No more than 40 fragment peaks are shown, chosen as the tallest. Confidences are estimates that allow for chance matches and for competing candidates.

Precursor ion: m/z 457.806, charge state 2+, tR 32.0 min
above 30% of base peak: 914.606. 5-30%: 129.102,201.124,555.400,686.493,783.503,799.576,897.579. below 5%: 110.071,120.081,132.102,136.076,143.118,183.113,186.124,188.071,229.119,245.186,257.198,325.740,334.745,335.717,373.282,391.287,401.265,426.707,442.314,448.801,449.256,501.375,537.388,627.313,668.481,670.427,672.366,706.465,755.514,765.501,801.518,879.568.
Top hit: DLGKKKLL
Confidence: 0.99
Modifications: none; Elemental formula: C42H79N11O11; Monoisotopic mass: 913.5961 Da; Matched intensity: 77%; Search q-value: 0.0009; Source protein: Splicing factor 3B subunit 3 (SF3B3, Q15393); Location: 971-978; Taxon: Homo sapiens; Residues whose order the peaks leave open: G3-K4
Peaks accounted for: {"y1": 132.10, "a2": 201.12, "b2": 229.12, "y2": 245.19, "b6^2+": 335.72, "y3": 373.28, "internal GKKK": 442.31, "precursor-H2O^2+": 448.80, "y4": 501.38, "b6": 670.43, "y6": 686.49, "a7": 755.51, "b7-H2O": 765.50, "b7": 783.50, "y7": 799.58, "precursor": 914.61}

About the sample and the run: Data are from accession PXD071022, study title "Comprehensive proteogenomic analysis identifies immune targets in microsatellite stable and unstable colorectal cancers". Organism of origin: Homo sapiens. No protease digestion was performed before the peptides were measured. MS instrument: Orbitrap Ascend.